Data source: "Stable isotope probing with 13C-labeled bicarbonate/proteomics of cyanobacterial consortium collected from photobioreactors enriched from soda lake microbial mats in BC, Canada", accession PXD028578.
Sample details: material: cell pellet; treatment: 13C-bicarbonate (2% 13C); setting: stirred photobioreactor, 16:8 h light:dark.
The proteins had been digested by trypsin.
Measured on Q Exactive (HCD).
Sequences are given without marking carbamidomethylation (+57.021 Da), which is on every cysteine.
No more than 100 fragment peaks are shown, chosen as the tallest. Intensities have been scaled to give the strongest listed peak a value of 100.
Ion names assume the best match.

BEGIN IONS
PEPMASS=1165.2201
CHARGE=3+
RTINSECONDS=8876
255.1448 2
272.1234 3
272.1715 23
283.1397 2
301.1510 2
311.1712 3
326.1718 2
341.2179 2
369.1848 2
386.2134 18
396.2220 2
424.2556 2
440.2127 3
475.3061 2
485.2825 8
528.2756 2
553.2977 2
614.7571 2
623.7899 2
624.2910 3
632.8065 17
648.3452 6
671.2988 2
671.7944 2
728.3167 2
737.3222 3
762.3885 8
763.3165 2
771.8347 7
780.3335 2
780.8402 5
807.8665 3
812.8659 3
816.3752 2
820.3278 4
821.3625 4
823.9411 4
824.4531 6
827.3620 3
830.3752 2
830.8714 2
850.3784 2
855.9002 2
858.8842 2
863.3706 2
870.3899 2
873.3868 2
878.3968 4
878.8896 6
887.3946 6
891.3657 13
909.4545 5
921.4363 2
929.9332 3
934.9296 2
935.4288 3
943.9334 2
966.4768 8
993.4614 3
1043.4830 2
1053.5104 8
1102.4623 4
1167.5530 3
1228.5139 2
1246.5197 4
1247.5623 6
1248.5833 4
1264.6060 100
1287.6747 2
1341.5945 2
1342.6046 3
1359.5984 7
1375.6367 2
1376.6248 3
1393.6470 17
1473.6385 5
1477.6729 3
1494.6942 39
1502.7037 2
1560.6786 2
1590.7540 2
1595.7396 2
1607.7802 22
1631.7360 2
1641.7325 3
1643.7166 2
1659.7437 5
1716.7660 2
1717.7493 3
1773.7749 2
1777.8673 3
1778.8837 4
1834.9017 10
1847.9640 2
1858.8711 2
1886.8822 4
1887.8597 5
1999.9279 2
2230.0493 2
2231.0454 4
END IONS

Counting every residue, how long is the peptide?
The peptide has 33 residues.

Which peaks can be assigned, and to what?
y11 (1264.6060); y13 (1494.6942); y2 (272.1715); y14 (1607.7802); y3 (386.2134); y12 (1393.6470); y11^2 (632.8065); b8 (891.3657); y17 (1834.9017); y6 (762.3885); y8 (966.4768); y9 (1053.5104); y4 (485.2825); b15-H2O^2 (771.8347); b13 (1359.5984); b18-NH3^2 (878.8896); y5 (648.3452); b18^2 (887.3946); b16 (1659.7437); b14 (1473.6385); b15^2 (780.8402); y7 (909.4545); b7 (820.3278); b18-H2O^2 (878.3968); b10 (1102.4623); b22 M+1 (2231.0454); b12 (1246.5197); b16-H2O^2 (821.3625); b19 (1886.8822); y12-NH3 (1376.6248); y10 (1167.5530); y11-NH3^2 (624.2910); b8-CH4SO (827.3620); b16-H2O (1641.7325); b19-NH3^2 (935.4288); b13-H2O M+1 (1342.6046); b14^2 (737.3222); VNP internal (311.1712); b3 (272.1234); y13-NH3 (1477.6729); b19^2 (943.9334); b13-NH3^2 (671.7944); APN internal (283.1397); b12-H2O (1228.5139); a19 (1858.8711); b18 (1773.7749); y2-NH3 (255.1448); y12-H2O (1375.6367); b19-H2O^2 (934.9296); b15 (1560.6786); b22 (2230.0493); b13-H2O (1341.5945); b13-H2O^2 (671.2988); b16^2 M+1 (830.8714); GGII internal (341.2179); b17 (1716.7660); a8 (863.3706); b12-H2O^2 (614.7571); b14-H2O^2 (728.3167); y14-NH3 (1590.7540); NSV internal (301.1510); b17^2 (858.8842); b17-NH3^2 (850.3784); y3-NH3 (369.1848); b16^2 (830.3752); b16-CH4SO (1595.7396); a16 (1631.7360)

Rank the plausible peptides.
AAEYM(ox)THAPNGSINSVGGIITEPNSGFNYVNPR (confident, 99%)

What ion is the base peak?
The ion observed at m/z 1264.6060 is y11. It represents the last 11 residues (PNSGFNYVNPR), charge 1+.

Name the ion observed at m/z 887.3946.
You are looking at b18^2 at m/z 887.3946, which corresponds to the first 18 residues (AAEYMTHAPNGSINSVGG), charge 2+.

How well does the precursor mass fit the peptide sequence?
The error is +0.5 ppm relative to the theoretical m/z of 1165.2196.